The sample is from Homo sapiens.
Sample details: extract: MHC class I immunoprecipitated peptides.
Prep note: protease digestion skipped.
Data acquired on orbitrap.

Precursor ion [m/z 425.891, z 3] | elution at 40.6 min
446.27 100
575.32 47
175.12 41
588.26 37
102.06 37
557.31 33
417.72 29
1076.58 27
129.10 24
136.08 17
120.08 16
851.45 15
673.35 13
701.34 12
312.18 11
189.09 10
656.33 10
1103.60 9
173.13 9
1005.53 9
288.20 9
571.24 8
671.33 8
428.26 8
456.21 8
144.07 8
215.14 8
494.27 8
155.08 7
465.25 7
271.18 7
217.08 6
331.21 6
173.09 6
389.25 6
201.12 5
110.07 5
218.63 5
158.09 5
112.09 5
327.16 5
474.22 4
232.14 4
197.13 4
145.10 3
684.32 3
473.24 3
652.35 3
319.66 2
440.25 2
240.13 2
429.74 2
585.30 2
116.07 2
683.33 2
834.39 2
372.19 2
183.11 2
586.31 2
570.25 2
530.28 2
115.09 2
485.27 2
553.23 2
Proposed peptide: DTKENLEGTLR (0.99)
Formula: C52H90N16O21
Backbone bonds with an ion: 9 of 10
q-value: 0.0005
Peak labels:
m/z 446.27: y4
m/z 575.32: y5
m/z 175.12: y1
m/z 588.26: b5
m/z 102.06: imm(E)
m/z 557.31: y5-18
m/z 673.35: a6
m/z 701.34: b6
m/z 189.09: a2
m/z 288.20: y2
m/z 571.24: b5-17
m/z 428.26: y4-18
m/z 456.21: b4-18
m/z 215.14: int(TL)
m/z 271.18: y2-17
m/z 217.08: b2
m/z 173.09: b3^2
m/z 389.25: y3
m/z 158.09: y1-17
m/z 112.09: imm(R-17)
m/z 327.16: b3-18
m/z 474.22: b4
m/z 197.13: int(TL-18)
m/z 684.32: b6-17
m/z 473.24: int(TKEN)
m/z 683.33: b6-18
m/z 372.19: int(KEN)
m/z 570.25: b5-18
m/z 485.27: int(KENL)